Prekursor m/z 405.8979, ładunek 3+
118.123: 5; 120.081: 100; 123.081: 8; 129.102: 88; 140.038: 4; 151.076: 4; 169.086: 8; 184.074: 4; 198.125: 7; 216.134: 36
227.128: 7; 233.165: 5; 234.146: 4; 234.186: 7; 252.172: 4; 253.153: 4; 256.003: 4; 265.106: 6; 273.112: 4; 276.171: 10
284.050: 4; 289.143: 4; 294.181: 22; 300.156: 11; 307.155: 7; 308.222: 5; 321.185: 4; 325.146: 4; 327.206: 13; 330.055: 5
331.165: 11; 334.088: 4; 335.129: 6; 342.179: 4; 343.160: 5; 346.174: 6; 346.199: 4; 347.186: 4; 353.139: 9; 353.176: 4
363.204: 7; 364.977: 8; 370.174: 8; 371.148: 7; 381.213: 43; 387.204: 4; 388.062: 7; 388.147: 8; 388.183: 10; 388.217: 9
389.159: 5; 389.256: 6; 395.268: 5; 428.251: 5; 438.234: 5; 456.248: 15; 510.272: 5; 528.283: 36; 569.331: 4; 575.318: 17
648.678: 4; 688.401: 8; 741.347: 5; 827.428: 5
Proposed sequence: FKIGELFSKF
Confidence: secure, 99%
Modifications: none; Formula: C61H90N12O14; Bond coverage: 6 of 9; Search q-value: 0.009; Species: Homo sapiens; Order not shown by the fragments: F1-K2, G4-E5, K9-F10
Peak assignments: 120.081 [F immonium], 276.171 [b2], 294.181 [y2], 300.156 [internal-IGE], 321.185 [y5(2+)], 363.204 [y3-H2O], 381.213 [y3], 389.256 [b3], 428.251 [internal-KIGE], 510.272 [y4-H2O], 528.283 [y4], 575.318 [b5], 688.401 [b6], 827.428 [y7]

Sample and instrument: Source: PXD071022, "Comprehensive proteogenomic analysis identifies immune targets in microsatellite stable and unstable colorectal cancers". Organism of origin: Homo sapiens. Experimental condition: material: primary tumor tissue (colon); clinical group: colorectal adenocarcinoma; extract: HLA class I peptides (W6/32 immunoprecipitation). No digest: the peptides were measured without adding a protease. These spectra were measured on Orbitrap Ascend.